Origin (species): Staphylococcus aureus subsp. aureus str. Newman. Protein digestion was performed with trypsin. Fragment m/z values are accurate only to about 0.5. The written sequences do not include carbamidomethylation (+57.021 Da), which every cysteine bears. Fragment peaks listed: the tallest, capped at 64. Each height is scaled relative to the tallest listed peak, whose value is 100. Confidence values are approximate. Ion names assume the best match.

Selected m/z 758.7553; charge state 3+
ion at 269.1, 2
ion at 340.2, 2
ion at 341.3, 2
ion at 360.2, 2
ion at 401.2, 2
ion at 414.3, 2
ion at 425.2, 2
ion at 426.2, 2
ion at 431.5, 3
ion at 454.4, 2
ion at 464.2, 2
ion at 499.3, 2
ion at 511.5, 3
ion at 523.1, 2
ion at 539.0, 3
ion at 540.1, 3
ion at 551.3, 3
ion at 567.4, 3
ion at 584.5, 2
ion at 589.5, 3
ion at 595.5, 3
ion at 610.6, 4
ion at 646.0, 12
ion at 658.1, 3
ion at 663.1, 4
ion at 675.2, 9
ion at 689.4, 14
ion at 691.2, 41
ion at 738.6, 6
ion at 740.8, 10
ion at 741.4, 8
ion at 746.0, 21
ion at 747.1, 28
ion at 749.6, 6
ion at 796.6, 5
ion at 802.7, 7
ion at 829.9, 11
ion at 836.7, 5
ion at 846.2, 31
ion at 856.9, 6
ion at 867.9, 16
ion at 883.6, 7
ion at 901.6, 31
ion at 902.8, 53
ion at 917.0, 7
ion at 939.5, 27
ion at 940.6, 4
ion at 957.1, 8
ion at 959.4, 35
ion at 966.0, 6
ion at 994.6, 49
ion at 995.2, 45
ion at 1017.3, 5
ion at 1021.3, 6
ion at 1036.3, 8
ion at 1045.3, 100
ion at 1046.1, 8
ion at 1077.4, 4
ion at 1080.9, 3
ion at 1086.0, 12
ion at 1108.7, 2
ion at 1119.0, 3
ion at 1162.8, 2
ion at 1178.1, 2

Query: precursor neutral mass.
Result 2273.244 Da; calc: (m/z − 1.00728) × 3.

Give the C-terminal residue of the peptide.
K, that is, lysine.

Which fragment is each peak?
511.5 is y5; 595.5 is y11^2; 646.0 is y12^2; 689.4 is y13^2; 746.0 is y14^2; 802.7 is y15^2; 846.2 is y16^2; 902.8 is y17^2; 959.4 is y18^2; 994.6 is y19^2; 1045.3 is y20^2; 1080.9 is y21^2; 584.5 is b6; 939.5 is b18^2; 340.2 is b4-H2O; 567.4 is b6-NH3

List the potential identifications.
NATALISLLSTNVDK[Label:13C(6)15N(2)]DVIDAGK[Label:13C(6)15N(2)] - 99%

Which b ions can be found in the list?
b6 and b18.

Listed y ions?
y5, y11, y12, y13, y14, y15, y16, y17, y18, y19, y20 and y21.